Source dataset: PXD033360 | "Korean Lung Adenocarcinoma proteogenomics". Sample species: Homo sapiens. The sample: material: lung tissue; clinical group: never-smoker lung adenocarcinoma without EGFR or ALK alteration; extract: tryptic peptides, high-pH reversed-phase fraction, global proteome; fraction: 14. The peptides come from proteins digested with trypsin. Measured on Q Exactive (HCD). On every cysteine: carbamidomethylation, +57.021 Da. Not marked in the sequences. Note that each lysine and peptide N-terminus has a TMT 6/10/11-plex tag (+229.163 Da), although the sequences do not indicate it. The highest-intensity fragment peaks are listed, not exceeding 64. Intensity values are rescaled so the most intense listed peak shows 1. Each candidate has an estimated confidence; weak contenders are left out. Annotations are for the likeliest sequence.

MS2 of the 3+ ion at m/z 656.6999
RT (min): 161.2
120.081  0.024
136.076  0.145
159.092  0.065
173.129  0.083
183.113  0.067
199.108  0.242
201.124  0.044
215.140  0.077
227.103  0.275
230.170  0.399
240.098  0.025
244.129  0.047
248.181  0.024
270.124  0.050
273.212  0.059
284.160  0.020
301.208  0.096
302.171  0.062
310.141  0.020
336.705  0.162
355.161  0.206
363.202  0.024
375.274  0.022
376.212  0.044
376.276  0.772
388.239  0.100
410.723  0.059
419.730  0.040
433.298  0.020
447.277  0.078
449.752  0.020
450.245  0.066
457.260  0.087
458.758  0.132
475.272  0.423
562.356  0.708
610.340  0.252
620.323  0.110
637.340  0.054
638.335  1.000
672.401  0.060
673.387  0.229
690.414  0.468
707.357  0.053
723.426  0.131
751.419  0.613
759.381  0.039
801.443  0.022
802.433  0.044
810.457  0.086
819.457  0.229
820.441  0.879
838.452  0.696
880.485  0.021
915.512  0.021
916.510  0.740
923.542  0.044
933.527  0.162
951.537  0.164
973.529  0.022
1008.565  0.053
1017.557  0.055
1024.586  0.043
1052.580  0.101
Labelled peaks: {"immonium Y": 136.076, "immonium W": 159.092, "internal LS-CO": 173.129, "internal LS-H2O": 183.113, "internal TP": 199.108, "internal LS": 201.124, "internal LT": 215.140, "internal PE": 227.103, "cleaved tag": 230.170, "a1": 273.212, "internal SLT-H2O": 284.160, "b1": 301.208, "internal SLT": 302.171, "internal PEQ": 355.161, "y1": 376.276, "b2": 388.239, "a3": 447.277, "y5-H2O++": 449.752, "y5-NH3++": 450.245, "b3-H2O": 457.260, "y5++": 458.758, "b3": 475.272, "y2": 562.356, "a4": 610.340, "b4-H2O": 620.323, "b4": 638.335, "y3-H2O": 672.401, "y3-NH3": 673.387, "y3": 690.414, "a5": 723.426, "b5": 751.419, "y4-H2O": 801.443, "y4-NH3": 802.433, "a6": 810.457, "y4": 819.457, "b6-H2O": 820.441, "b6": 838.452, "y5": 916.510, "a7": 923.542, "b7-H2O": 933.527, "b7": 951.537, "y6": 1017.557, "a8": 1024.586, "b8": 1052.580}
Sequence: ASSYLSLTPEQWK, 0.99
Modifications: only the fixed ones
Molecular formula: C85[13C]8H144N18[15N]2O26
Calculated monoisotopic mass: 1967.0770 Da
Observed mass: 1967.078 Da
Order not fixed by the main ion series: none